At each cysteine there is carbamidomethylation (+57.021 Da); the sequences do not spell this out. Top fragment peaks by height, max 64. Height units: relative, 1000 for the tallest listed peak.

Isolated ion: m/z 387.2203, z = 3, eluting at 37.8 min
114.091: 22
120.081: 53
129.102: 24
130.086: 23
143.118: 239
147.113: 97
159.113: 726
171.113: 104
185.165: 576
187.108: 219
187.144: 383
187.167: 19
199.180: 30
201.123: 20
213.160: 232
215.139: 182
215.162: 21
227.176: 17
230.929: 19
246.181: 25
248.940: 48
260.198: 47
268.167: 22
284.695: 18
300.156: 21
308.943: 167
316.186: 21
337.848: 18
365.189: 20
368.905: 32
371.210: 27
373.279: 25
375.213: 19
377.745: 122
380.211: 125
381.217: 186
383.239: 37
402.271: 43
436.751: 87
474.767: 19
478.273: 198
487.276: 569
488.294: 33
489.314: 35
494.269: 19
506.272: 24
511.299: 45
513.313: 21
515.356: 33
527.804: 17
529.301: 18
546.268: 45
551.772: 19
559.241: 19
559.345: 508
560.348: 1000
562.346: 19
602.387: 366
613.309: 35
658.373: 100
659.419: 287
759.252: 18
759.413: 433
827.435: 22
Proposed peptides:
#1 SVTLTFQHVK | confident, 99%
Mods: none
Molecular formula: C53H86N14O15
Theoretical neutral mass: 1158.6397 Da
Precursor error: -0.5 ppm
Explained intensity: 37%
Bond coverage: 7 of 9
Measured neutral mass: 1158.639 Da
Order taken from the database: S1-V2, T5-F6
Peak labels: 147.113 y1, 246.181 y2, 383.239 y3, 511.299 y4, 759.413 y6, 380.211 y6 2+, 436.751 y7 2+, 487.276 y8 2+, 187.108 b2, 129.102 y1-H2O, 130.086 y1-NH3, 494.269 y4-NH3, 371.210 y6-H2O 2+, 478.273 y8-H2O 2+, 527.804 y9-H2O 2+, 159.113 a2, 381.217 precursor-H2O 3+, 316.186 internal TLT, 120.081 imm. F

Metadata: The sample: run type: standard. Precursor fragmentation: HCD. The sample consists of synthetic peptides.